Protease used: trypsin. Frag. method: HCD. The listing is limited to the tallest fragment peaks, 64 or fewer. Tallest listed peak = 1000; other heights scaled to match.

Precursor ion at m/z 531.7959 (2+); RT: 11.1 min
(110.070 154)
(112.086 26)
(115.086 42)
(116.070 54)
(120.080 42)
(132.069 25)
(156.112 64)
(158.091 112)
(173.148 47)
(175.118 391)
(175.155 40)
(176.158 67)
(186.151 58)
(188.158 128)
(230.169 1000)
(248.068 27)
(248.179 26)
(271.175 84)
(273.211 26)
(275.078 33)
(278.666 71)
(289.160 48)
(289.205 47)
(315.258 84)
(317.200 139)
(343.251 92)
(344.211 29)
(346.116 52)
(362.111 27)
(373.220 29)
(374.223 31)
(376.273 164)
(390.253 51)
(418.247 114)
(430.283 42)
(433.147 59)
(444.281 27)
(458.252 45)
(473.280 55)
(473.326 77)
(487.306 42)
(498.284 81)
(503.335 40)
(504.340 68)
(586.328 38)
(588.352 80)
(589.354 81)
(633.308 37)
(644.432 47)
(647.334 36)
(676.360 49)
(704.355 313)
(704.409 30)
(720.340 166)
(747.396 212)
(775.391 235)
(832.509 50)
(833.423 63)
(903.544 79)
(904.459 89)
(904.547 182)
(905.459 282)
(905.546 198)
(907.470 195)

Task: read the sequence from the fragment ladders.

The neutral mass of the precursor (m/z 531.7959, 2+) is 1061.577 Da.

In the y series, reading runs from the C-terminus and begins at water plus a proton (19.018):
y1 175.118: +156.100 = R
y 473.280: +298.162 = a gap that this step does not resolve
y 633.308: +160.028 = C(+57.02)
y 720.340: +87.032 = S
Mass difference, last y ion to MH+: 342.24 = L/I with the terminal +229.16

Reading the b ions from the N-terminus, with a proton (1.007) as the start:
b1 343.251: +342.244 = L/I with the terminal +229.16
b2 430.283: +87.032 = S
b4 647.334: +217.051 = a gap (could be C(+57.02) + G, in either order)
b5 704.355: +57.021 = G
b6 775.391: +71.036 = A
Mass difference, last b ion to MH+ minus H2O: 269.18 = a gap (could be L/I + R, in either order)

The complement of y 473.280 lies 57.02 from b 647.334: G
The complement of y 175.118 lies 113.08 from b 775.391: L/I

matched_peptide = [TMT6plex]-ISC[Carbamidomethyl]GGAIR; calculated_mass = 1061.585 Da. The ladders do not distinguish L from I.

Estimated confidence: 0.99
Labelled peaks: 112.086 [Imm-R-NH3] | 158.091 [y1-NH3] | 175.118 [y1] | 230.169 [whole tag] | 271.175 [y2-NH3] | 275.078 [C[Carbamidomethyl]GG internal] | 315.258 [a1] | 343.251 [b1] | 346.116 [C[Carbamidomethyl]GGA internal] | 362.111 [SC[Carbamidomethyl]GG internal] | 430.283 [b2] | 473.280 [y5] | 633.308 [y6] | 647.334 [b4] | 676.360 [a5] | 704.355 [b5] | 720.340 [y7] | 747.396 [a6] | 775.391 [b6]